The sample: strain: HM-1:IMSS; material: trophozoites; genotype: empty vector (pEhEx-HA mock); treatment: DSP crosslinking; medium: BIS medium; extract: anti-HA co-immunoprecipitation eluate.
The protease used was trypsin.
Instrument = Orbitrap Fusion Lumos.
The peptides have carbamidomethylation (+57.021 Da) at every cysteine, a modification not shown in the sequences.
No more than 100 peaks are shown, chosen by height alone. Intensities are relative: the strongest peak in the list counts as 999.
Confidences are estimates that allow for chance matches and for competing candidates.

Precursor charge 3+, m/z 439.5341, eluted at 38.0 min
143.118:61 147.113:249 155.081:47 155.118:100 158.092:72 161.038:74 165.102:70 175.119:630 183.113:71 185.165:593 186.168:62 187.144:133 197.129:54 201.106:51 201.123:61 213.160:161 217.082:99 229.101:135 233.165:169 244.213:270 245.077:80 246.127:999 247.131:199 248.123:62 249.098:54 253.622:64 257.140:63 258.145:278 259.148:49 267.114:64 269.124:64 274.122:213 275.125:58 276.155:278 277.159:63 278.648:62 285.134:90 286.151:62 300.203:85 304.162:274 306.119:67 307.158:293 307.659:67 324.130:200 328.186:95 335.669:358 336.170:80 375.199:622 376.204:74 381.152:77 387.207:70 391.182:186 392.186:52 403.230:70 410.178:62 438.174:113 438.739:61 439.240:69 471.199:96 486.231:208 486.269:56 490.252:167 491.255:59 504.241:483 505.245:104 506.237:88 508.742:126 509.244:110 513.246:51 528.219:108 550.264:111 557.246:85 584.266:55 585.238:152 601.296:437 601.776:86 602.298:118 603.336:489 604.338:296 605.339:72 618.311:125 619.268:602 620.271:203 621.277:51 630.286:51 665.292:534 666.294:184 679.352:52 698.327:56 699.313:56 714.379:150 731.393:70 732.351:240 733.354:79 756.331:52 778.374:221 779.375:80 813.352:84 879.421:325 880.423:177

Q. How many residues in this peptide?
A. 12 amino acid residues.

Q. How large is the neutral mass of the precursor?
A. Result 1315.580 Da; calc: (m/z − 1.00728) × 3.

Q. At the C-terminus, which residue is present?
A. Arginine, R.

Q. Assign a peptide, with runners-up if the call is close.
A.
1. GGGEHFIDEAER (99%)

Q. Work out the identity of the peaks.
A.
- 175.119: y1+ +R
- 304.162: y2+ +E
- 375.199: y3+ +A
- 504.241: y4+ +E
- 619.268: y5+ +D
- 732.351: y6+ +I
- 879.421: y7+ +F
- 508.742: y8++ +H
- 601.776: y10++ +GE
- 630.286: y11++ +G
- 585.238: b6+
- 698.327: b7+ +I
- 813.352: b8+ +D
- 158.092: y1-NH3+
- 286.151: y2-H2O+
- 486.231: y4-H2O+
- 557.246: a6+
- 306.119: GEH-H2O internal
- 324.130: GEH internal
- 381.152: GGEH internal
- 471.199: GEHF internal
- 513.246: HFID internal
- 376.204: y3+ M+1
- 505.245: y4+ M+1
- 509.244: y8++ M+1
- 620.271: y5+ M+1
- 621.277: y5+ M+2
- 733.354: y6+ M+1
- 880.423: y7+ M+1
Looks chimeric with: VLDM[Oxidation]LDR, 2+, precursor 439.23. Ions: b2+ 213.160, b3+ 328.186, y3+ 403.230, y4+ 550.264, y5+ 665.292, y6+ 778.374